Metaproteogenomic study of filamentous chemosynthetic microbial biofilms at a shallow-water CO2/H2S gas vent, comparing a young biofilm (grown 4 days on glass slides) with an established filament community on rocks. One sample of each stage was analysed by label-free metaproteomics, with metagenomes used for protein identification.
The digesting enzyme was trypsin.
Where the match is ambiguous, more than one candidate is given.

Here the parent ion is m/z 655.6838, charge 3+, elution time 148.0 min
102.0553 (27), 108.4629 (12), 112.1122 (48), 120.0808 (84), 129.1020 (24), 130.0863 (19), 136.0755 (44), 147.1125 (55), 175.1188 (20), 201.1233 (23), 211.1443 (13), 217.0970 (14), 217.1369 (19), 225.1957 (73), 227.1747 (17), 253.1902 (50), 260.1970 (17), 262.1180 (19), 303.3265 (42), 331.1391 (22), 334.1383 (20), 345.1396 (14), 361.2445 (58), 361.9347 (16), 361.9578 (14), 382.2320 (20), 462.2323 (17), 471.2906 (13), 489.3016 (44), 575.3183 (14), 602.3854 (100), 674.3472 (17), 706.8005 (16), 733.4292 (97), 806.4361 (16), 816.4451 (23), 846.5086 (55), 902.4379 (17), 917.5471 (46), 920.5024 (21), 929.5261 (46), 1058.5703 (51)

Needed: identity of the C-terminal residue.
The residue is lysine (K).

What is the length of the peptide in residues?
17 residues in total.

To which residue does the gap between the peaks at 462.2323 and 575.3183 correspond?
A gap of 113.0860 fits leucine or isoleucine (L/I), residue mass 113.0841.

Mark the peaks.
y1 147.1125, y2 260.1970, y3 361.2445, y4 489.3016, y5 602.3854, y6 733.4292, y7 846.5086, y8 917.5471, b2 262.1180, b4 462.2323, b5 575.3183, y1-H2O 129.1020, y1-NH3 130.0863, y4-H2O 471.2906, b3-H2O 331.1391, internal SL 201.1233, internal LI 227.1747, internal TNE 345.1396, imm E 102.0553, imm F 120.0808

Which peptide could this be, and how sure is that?
1. FNSLITNEEALMLQTLK	99%

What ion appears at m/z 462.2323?
m/z 462.2323, ion b4, the first 4 residues (FNSL), charge 1+.

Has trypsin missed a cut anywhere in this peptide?
Missed cleavages: none.

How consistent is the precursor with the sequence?
Computed m/z 655.6836, giving +0.4 ppm error.

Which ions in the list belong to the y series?
y1, y2, y3, y4, y5, y6, y7 and y8.